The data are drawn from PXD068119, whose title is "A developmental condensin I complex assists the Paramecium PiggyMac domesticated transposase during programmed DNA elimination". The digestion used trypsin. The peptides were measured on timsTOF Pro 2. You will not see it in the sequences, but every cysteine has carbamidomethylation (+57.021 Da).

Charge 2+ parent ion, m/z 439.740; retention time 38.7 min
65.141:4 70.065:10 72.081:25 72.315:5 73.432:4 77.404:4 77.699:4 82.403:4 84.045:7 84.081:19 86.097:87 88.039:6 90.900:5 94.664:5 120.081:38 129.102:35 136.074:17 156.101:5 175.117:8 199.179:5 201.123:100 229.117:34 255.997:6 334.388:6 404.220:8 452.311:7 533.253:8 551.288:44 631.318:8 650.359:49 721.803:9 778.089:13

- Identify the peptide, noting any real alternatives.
  DIVFQTR, strong, 90%

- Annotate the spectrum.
  - 201.12: a2
- 86.10: imm L/I
- 650.36: y5
- 551.29: y4
- 120.08: imm F
- 229.12: b2
- 72.08: imm V
- 404.22: y3
- 175.12: y1
- 84.05: imm Q-NH3
- 88.04: a1

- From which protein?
  F-actin-capping protein subunit beta (GSPATT00023229001, A0E439), residues 245 to 251 (other genes whose proteins hold it: 1).

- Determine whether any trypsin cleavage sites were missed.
  None present.

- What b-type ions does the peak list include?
  b2.

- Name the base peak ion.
  The peak at m/z 201.123 is assigned to a2, which represents the first 2 residues (DI), charge 1+, minus CO.